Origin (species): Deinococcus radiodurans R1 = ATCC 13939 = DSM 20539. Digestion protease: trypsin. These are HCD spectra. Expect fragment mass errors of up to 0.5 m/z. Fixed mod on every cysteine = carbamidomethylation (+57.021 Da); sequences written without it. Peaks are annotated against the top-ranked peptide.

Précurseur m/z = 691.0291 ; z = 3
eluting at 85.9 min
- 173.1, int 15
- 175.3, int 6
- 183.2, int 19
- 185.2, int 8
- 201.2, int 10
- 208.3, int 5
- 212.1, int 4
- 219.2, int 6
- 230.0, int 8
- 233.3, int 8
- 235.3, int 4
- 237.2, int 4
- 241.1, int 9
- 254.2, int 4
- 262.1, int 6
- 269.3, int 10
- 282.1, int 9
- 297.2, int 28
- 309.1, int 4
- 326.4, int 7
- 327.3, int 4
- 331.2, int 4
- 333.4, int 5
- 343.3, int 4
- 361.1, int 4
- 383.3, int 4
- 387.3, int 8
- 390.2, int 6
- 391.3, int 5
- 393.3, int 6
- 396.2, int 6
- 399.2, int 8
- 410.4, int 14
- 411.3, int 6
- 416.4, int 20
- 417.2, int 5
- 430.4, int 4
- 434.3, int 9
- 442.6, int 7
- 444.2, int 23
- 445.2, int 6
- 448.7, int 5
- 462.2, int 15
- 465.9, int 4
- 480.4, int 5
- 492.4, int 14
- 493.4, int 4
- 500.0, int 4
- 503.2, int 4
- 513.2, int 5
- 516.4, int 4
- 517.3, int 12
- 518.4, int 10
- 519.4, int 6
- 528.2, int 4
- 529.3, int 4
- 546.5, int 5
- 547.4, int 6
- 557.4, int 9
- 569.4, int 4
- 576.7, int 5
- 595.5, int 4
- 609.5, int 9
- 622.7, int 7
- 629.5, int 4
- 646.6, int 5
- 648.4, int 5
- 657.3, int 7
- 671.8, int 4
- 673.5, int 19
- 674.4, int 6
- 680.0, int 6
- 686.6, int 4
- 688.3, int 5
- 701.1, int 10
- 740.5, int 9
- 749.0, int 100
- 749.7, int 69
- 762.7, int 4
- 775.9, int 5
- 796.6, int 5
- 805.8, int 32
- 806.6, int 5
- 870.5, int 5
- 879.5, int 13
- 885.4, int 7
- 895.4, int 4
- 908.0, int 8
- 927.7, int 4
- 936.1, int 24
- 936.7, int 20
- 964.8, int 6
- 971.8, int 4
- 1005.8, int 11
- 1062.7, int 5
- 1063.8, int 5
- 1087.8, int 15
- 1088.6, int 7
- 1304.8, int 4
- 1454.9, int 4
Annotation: 173.1: a2 or y3(2+); 175.3: y1; 183.2: b2-H2O; 201.2: b2; 230.0: a3; 297.2: b4-H2O; 434.3: a5; 444.2: b5-H2O; 445.2: b5-H2O+i; 462.2: b5; 492.4: y4; 493.4: y4+i; 557.4: b6-H2O; 749.0: y15(2+); 805.8: y16(2+); 936.1: y19(2+); 971.8: y20(2+); 1087.8: y11
Putative IDs:
1) EAGGFIPGVRPGGPTADFLGR (confidence 99%)
Molecular formula: C93H143N27O27; Share of listed intensity explained: 37%